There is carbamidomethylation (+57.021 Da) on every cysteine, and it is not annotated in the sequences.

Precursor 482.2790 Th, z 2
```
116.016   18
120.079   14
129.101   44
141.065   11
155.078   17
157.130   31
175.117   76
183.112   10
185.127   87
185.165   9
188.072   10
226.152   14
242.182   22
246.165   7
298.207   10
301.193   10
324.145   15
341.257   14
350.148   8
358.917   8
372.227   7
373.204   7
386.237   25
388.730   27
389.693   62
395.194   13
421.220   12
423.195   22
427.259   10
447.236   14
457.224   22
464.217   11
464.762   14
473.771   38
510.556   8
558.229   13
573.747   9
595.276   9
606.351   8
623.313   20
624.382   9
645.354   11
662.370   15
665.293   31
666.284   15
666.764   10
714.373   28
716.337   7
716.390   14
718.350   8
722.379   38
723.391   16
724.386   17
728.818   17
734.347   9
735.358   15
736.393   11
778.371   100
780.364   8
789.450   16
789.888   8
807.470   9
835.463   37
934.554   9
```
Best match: KLVGYLDR - probable, 90%
PTMs: none | Elemental formula: C44H74N12O12 | Precursor mass error: -11.9 ppm | Bond coverage: 4 of 7 | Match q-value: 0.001 | Precursor neutral mass: 962.543 Da
Fragment assignments:
* 175.117 = y1
* 242.182 = b2
* 341.257 = b3
* 473.771 = precursor-NH3++
* 623.313 = y5
* 722.379 = y6
* 789.450 = b7
* 835.463 = y7

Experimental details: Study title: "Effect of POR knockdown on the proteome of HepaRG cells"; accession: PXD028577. Taxonomy: Homo sapiens. Conditions of this sample: strain: HepaRG; material: differentiated HepaRG cells; genotype: vector control. Digestion enzyme: trypsin. Acquired on 6550 iFunnel Q-TOF LC/MS.